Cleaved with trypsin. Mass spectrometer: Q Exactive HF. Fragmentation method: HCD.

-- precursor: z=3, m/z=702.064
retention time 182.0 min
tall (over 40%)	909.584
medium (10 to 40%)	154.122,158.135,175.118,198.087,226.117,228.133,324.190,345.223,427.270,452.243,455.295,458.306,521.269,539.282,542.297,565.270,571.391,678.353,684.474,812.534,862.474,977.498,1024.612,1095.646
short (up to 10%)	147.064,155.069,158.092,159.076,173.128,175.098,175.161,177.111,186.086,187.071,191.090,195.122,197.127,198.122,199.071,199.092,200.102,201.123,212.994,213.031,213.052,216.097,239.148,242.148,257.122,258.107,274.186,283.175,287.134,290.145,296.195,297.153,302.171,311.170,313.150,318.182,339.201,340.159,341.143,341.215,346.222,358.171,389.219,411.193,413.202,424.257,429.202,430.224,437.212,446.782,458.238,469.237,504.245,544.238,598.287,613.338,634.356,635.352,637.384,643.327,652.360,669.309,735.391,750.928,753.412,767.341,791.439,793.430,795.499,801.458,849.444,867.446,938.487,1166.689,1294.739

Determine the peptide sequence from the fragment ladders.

With a charge of 3+, the precursor at m/z 702.064 amounts to 2103.170 Da as a neutral molecule.

y series, C-terminal residue first, counted from water plus a proton (19.018):
y1 175.118: +156.100 = R
y2 274.186: +99.068 = V
y3 345.223: +71.037 = A
y4 458.306: +113.083 = L/I
y5 571.391: +113.085 = L/I
y6 684.474: +113.083 = L/I
y7 812.534: +128.060 = Q
y8 909.584: +97.050 = P
y9 1024.612: +115.028 = D
y10 1095.646: +71.034 = A
y11 1166.689: +71.043 = A
y? 1294.739: +128.050 = a gap that fits Q, or A + G (order open)
How far from the last y ion to MH+? 809.44 = unidentified residues

b series, N-terminal end first, starting from the mass of a proton (1.007):
b? 324.190: +323.183 = unidentified residues
b? 452.243: +128.053 = Q
b? 539.282: +87.039 = S
b? 652.360: +113.078 = L/I
b? 753.412: +101.052 = T
b? 867.446: +114.034 = perhaps N, or G + G
b? 938.487: +71.041 = A

The complement of y 1294.739 lies 57.03 from b 753.412: G
The complement of y 1294.739 lies 57.00 from b 867.446: G

Putting the steps together: <323.183>QSLTGGAAADPQLLLAVR. This is not a full sequence. Each L may be isoleucine.

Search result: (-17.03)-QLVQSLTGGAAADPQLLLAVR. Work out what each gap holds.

323.183 = (-17.03)-QLV (calculated 323.185)
Whole peptide: calculated 2103.169 Da, measured 2103.170.

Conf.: 99%
Identified fragments:
ion	m/z
y1-NH3	158.092
int. TG	159.076
int. SL-CO	173.128
y1	175.118
int. GGA	186.086
int. AD	187.071
a2	197.127
int. QS-H2O	198.087
int. PQ-CO	198.122
int. QS-H2O 13C	199.092
int. GAA	200.102
int. SL	201.123
int. QS	216.097
int. PQ	226.117
int. VQ	228.133
int. QL	242.148
int. GGAA	257.122
int. AAD	258.107
y2	274.186
int. TGGA	287.134
a3	296.195
int. SLT	302.171
b3	324.190
int. PQL	339.201
int. DPQ	341.143
int. LVQ	341.215
y3	345.223
int. QSLT	430.224
y8-NH3²⁺	446.782
b4	452.243
y8²⁺	455.295
y4	458.306
b5-H2O	521.269
b5	539.282
y5	571.391
b6-H2O	634.356
b6	652.360
y6	684.474
b7-H2O	735.391
b7	753.412
y7-NH3	795.499
y7	812.534
b9-H2O	849.444
b9	867.446
y8	909.584
b10	938.487
y9	1024.612
y10	1095.646
y11	1166.689
y13	1294.739